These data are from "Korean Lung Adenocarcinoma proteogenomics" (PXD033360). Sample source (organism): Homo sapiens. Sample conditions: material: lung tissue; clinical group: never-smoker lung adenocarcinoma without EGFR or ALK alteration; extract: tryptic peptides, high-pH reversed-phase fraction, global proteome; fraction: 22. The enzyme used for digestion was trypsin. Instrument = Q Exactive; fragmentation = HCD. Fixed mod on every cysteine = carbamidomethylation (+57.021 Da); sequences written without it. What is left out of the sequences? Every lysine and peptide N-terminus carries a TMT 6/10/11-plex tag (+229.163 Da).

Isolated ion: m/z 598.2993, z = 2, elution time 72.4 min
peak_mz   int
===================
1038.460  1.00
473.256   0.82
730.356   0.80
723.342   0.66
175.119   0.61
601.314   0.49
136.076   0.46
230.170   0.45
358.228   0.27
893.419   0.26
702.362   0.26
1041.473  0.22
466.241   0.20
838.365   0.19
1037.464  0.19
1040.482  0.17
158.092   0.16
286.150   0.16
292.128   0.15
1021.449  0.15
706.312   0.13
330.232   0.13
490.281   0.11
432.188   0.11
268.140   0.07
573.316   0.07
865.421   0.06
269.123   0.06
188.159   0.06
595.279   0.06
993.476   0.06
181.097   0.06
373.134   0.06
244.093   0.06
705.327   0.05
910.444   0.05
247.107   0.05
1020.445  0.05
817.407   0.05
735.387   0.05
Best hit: QN[Deamidated]QEYQR [secure, 99%]
Theoretical neutral mass: 1194.5832 Da; Mass error: +0.7 ppm; Intensity explained: 72%; Bonds covered: 6 of 6; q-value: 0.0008; From protein: Keratin, type I cytoskeletal 19 (KRT19, P08727); Position in protein: 359-365; Organism: Homo sapiens; Residues the ladder does not order: none
Annotated peaks:
- 473.256: b_2
- 730.356: b_4
- 723.342: y_5
- 175.119: y_1
- 601.314: b_3
- 136.076: Imm-Y
- 230.170: whole tag
- 358.228: b_1
- 893.419: b_5
- 702.362: a_4
- 466.241: y_3
- 838.365: y_6
- 158.092: y_1-NH3
- 286.150: y_2-NH3
- 292.128: int. YQ
- 706.312: y_5-NH3
- 330.232: a_1
- 573.316: a_3
- 865.421: a_5
- 595.279: y_4
- 373.134: int. N[Deamidated]QE
- 244.093: int. N[Deamidated]Q
- 705.327: y_5-H2O